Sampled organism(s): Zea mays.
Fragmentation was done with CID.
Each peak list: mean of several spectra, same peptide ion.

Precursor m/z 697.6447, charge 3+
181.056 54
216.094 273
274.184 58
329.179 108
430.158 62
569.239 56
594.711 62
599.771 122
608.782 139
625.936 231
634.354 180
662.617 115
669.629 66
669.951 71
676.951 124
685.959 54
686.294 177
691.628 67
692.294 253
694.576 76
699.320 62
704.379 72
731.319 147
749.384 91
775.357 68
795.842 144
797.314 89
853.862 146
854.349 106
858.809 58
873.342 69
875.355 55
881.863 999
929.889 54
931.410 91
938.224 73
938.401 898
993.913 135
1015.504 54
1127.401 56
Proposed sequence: SQLGDENMNSEHN[+0.9840]GFVGVR 0.99
Modifications: deamidation on N13 | Monoisotopic mass: 2089.9123 Da | Share of listed intensity explained: 65% | Bond coverage: 8 of 18 | Order taken from the database: S1-Q2, G4-D5, N7-M8, N9-H12, G14-G17, V18-R19
Assignments: 216.094 b2, 274.184 y2, 329.179 b3, 599.771 y11-H2O++, 608.782 y11++, 625.936 y17+++, 634.354 y6, 691.628 prec-H2O+++, 731.319 y13++, 749.384 y7, 795.842 y14++, 873.342 y16-NH3++, 875.355 b8, 881.863 y16++, 929.889 y17-NH3++, 938.401 y17++, 993.913 y18-NH3++